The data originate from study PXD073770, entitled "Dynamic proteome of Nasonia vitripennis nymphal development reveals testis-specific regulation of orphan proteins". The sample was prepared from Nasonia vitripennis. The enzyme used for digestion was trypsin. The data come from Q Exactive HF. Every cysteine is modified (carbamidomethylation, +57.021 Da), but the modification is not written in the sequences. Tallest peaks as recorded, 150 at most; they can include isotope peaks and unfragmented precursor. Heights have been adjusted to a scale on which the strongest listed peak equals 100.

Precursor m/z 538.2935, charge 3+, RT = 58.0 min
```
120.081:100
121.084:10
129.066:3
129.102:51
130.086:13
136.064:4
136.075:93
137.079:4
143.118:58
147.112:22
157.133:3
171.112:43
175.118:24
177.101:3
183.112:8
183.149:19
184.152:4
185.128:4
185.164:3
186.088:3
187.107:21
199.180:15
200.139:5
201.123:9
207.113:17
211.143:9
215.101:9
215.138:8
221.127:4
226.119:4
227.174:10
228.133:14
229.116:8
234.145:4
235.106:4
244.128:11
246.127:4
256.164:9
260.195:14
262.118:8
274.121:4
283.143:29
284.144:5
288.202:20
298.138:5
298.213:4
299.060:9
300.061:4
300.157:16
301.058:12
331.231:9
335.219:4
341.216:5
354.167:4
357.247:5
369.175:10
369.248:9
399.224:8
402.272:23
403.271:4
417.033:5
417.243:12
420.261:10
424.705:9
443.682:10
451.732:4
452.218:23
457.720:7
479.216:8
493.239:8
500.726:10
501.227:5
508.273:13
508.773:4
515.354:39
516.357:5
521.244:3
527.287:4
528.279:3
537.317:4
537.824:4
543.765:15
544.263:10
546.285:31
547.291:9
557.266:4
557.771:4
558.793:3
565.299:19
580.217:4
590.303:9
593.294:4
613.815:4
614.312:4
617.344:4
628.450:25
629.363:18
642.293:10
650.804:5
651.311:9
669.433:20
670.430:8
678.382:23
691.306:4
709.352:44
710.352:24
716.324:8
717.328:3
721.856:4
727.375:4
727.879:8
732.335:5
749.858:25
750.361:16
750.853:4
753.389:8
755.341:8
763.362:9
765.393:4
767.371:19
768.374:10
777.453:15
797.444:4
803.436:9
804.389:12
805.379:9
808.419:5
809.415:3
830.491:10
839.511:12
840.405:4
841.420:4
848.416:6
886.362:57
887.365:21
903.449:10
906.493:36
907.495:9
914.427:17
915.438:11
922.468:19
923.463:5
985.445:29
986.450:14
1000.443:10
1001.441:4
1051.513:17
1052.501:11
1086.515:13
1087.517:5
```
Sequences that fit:
1. ANNRADEDVIIAALK [99%]
PTMs: none | Molecular formula: C68H117N21O24 | Bonds covered: 9 of 14 | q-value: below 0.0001 | Protein: Apolipophorins (100120378, A0A7M7G5E8) | Taxon: Nasonia vitripennis | Neutral mass: 1611.859 Da | Order not shown by the fragments: A1-N2, N3-D6, E7-D8
Annotation: 886.362 -> b8 | 129.102 -> y1-H2O | 515.354 -> y5 | 985.445 -> b9 | 628.450 -> y6 | 402.272 -> y4 | 147.112 -> y1 | 887.365 -> b8 iso1 | 986.450 -> b9 iso1 | 260.195 -> y2 | 130.086 -> y1-NH3 | 642.293 -> b6 | 443.682 -> b8²⁺ | 331.231 -> y3 | 516.357 -> y5 iso1 | 403.271 -> y4 iso1 | 186.088 -> b2
Probable co-eluting peptide: LGFDKENVYEELR (3+), giving 171.112 -> b2 | 175.118 -> y1 | 288.202 -> y2 | 417.243 -> y3 | 546.285 -> y4 | 709.352 -> y5 | 804.389 -> b7 | 808.419 -> y6 | 903.449 -> b8